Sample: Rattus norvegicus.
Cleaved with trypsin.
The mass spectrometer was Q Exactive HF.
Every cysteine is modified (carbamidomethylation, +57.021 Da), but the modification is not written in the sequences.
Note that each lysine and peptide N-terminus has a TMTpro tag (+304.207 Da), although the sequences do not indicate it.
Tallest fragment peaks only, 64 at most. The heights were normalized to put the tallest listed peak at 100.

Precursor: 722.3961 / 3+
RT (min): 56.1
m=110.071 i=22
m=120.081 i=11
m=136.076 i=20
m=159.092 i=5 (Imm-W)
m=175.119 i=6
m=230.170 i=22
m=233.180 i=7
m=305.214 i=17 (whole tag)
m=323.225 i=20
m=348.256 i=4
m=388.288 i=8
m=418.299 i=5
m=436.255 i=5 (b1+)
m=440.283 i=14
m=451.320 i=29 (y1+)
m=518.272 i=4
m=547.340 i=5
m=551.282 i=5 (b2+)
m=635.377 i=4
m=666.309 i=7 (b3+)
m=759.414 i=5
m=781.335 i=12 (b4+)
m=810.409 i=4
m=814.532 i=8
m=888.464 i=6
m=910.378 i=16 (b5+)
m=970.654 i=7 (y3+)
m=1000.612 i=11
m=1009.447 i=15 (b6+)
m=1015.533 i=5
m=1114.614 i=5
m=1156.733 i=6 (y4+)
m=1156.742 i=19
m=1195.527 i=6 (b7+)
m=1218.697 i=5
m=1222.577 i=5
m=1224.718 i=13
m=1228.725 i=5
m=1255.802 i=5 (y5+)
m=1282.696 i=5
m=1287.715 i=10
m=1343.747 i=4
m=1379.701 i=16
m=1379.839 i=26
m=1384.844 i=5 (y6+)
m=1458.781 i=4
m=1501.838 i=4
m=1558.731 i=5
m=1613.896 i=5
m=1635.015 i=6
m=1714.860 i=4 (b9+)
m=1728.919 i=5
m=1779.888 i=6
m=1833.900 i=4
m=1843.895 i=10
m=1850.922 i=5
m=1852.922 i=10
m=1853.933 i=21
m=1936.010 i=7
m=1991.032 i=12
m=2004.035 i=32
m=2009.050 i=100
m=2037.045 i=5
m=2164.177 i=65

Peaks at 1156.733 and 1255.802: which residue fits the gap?
The step is 99.069; valine (V) has residue mass 99.068 and matches it.

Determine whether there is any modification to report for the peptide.
No reportable modification.

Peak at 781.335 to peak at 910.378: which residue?
The residue matching the gap of 129.043 is glutamate (E), residue mass 129.043.

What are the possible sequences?
MDDDEVWSKK
Posterior probability: 99%